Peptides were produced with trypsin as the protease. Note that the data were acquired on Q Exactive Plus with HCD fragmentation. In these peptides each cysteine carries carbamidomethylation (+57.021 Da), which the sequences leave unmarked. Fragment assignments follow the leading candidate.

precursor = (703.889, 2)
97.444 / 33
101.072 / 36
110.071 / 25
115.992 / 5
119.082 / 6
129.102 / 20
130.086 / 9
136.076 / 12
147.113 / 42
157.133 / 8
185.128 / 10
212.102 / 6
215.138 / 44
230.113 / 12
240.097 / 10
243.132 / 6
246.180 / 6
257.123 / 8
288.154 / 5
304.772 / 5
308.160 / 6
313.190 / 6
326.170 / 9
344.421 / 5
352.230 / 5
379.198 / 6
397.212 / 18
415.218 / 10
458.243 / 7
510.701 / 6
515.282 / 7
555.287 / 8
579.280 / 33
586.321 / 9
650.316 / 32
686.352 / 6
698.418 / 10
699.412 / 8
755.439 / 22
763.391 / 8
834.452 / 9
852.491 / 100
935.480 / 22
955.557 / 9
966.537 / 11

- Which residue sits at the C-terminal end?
  Lysine, K.

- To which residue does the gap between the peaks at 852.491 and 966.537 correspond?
  With a residue mass of 114.043, asparagine (N) matches the gap of 114.046.

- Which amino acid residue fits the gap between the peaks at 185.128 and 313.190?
  Between the peaks lies a gap of 128.062, matching glutamine (Q), for which the residue mass is 128.059.

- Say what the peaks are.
  147.113 → y1+ +K
246.180 → y2+ +V
698.418 → y6+
755.439 → y7+ +G
852.491 → y8+ +P
966.537 → y9+ +N
185.128 → b2+ +LA
313.190 → b3+ +Q
555.287 → b5+ +QN
129.102 → y1-H2O+
130.086 → y1-NH3+
157.133 → a2+
101.072 → immonium Q

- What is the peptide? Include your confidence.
  LAQQNPGPLQNVK
Confidence: near certain

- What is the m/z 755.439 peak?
  m/z 755.439 represents y7+, namely the last 7 residues (GPLQNVK), charge 1+.